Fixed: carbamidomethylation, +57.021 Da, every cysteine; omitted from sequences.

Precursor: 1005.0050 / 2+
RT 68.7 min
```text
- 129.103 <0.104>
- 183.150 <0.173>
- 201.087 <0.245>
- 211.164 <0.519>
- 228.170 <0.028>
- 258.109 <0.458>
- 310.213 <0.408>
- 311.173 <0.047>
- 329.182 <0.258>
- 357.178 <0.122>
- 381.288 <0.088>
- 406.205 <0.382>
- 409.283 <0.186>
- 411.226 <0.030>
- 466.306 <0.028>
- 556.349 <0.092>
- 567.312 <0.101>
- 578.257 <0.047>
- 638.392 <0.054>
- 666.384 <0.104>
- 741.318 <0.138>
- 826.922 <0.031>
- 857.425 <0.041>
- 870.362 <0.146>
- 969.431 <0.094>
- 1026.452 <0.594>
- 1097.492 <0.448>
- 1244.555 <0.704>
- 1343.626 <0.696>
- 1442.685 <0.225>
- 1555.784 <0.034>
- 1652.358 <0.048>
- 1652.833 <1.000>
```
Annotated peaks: 406.205 [y4], 578.257 [y6], 741.318 [y7], 870.362 [y8], 969.431 [y9], 1026.452 [y10], 1097.492 [y11], 1244.555 [y12], 1343.626 [y13], 1442.685 [y14], 1555.784 [y15], 1652.833 [y16], 826.922 [y16(2+)], 201.087 [b2], 258.109 [b3], 357.178 [b4], 567.312 [b6], 666.384 [b7], 329.182 [a4], 638.392 [a7], 310.213 [int VPL], 409.283 [int VPLV], 556.349 [int PLVVF]
Candidates:
1. AEGVPLVVFAGVEYGN[+0.9840]GSSR 98%
Modified residues: deamidation on N16; Theoretical neutral mass: 2007.9902 Da; Cleavages seen: 14 of 19; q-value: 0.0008; Order not fixed by the main ion series: A1-E2, G15-N16, G17-R20

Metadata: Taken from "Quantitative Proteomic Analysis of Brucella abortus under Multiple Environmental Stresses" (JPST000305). Sample source (organism): Brucella abortus. Recorded for this sample: strain: 104-M; material: cells. Protein digestion was performed with trypsin. What were the spectra measured on? Q Exactive.